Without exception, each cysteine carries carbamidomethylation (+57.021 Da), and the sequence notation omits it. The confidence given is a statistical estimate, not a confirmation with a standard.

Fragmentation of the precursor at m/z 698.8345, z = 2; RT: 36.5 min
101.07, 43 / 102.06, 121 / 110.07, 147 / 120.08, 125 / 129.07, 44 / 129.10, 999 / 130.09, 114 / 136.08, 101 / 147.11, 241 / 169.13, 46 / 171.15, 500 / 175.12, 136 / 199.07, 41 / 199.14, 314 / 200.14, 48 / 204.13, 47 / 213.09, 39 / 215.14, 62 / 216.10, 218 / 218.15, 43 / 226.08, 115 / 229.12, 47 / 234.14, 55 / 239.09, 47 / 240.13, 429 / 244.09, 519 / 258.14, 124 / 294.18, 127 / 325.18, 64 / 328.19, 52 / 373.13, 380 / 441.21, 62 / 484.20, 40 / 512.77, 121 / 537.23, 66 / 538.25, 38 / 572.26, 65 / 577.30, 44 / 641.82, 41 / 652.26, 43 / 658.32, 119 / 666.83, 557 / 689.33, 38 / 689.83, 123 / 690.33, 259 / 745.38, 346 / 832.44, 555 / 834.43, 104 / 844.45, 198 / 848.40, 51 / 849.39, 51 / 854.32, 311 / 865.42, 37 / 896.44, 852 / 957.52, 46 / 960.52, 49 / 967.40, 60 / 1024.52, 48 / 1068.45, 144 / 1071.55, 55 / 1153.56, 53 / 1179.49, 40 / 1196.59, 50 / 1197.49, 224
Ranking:
1. NEEKPVQMM[Oxidation]FK (confidence 0.90)
2. NEEKPVQM[Oxidation]MFK (confidence 0.05)
Intensity explained: 58%
Observed mass: 1395.654 Da
Matched peaks (first sequence):
101.07: imm(Q)
102.06: imm(E)
120.08: imm(F)
129.10: y1-H2O
130.09: y1-NH3
147.11: y1
216.10: a2
226.08: b2-H2O
244.09: b2
294.18: y2
325.18: internal PVQ
373.13: b3
441.21: y3
484.20: b4-NH3
512.77: y8^2
572.26: y4
577.30: y9^2
641.82: y10^2
666.83: precursor-CH4SO^2
689.83: precursor-H2O^2
690.33: precursor-NH3^2
832.44: y7-CH4SO
896.44: y7
960.52: y8-CH4SO
1024.52: y8
1153.56: y9

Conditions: enzyme=trypsin.